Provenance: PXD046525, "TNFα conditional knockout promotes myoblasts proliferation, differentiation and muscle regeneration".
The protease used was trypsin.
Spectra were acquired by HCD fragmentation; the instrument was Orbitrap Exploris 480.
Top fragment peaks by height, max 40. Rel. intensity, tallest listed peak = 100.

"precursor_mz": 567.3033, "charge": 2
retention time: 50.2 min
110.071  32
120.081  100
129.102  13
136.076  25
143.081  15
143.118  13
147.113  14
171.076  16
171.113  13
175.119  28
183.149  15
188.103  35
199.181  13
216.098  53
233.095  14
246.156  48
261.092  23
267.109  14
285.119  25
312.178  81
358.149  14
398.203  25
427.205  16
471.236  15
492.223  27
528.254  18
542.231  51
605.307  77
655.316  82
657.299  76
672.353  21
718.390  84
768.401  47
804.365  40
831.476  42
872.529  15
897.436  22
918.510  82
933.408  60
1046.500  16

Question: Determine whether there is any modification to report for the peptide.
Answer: No.

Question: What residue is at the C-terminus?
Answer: Arginine [R].

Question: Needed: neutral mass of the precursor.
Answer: With 1.00728 as the proton mass, (m/z − 1.00728) × 2 = 1132.592 Da.

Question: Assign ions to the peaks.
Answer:
- y(1) +R, 175.119
- y(2) +A, 246.156
- y(4) +MD, 492.223
- y(5) +I, 605.307
- y(6) +I, 718.390
- y(7) +L, 831.476
- y(8) +S, 918.510
- b(2) +NT, 216.098
- b(3)-H2O, 285.119
- b(4)-H2O, 398.203
- a(2), 188.103

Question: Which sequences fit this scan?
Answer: NTSLIIMDAR
Confidence: near certain

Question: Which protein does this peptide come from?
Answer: Ubiquitin carboxyl-terminal hydrolase 8 (Usp8, Q80U87), residues 196 to 205.